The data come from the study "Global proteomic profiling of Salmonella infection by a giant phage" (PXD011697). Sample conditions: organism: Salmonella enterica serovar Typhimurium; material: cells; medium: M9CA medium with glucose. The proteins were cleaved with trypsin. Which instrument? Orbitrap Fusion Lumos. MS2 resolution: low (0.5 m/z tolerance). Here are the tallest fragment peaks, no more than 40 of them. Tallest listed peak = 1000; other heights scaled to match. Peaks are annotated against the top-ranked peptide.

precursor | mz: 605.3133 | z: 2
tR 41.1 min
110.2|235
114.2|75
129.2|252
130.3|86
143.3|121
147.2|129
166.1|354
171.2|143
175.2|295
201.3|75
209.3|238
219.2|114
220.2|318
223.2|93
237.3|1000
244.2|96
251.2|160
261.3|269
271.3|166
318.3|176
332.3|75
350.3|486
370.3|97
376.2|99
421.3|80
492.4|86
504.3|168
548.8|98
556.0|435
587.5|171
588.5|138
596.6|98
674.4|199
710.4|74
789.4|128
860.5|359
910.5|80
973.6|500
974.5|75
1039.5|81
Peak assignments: 110.2 imm H | 129.2 y1-H2O | 147.2 y1 | 209.3 a2 | 219.2 b2-H2O | 237.3 b2 | 244.2 y2-NH3 | 261.3 y2 | 332.3 b3-H2O | 350.3 b3 | 376.2 y3 | 421.3 b4 | 504.3 y5 | 556.0 y11^2 | 596.6 prec-H2O^2 | 674.4 y7 | 789.4 y8 | 860.5 y9 | 973.6 y10 | 974.5 y10+i
ID: VHLADGLGADNK (confidence 99%)
Theoretical neutral mass: 1208.6149 Da
Mass error: -2.4 ppm
Matched intensity: 64%
Bond coverage: 9 of 11
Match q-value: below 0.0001
Observed mass: 1208.612 Da
Residues the ladder does not order: G6-L7, G8-A9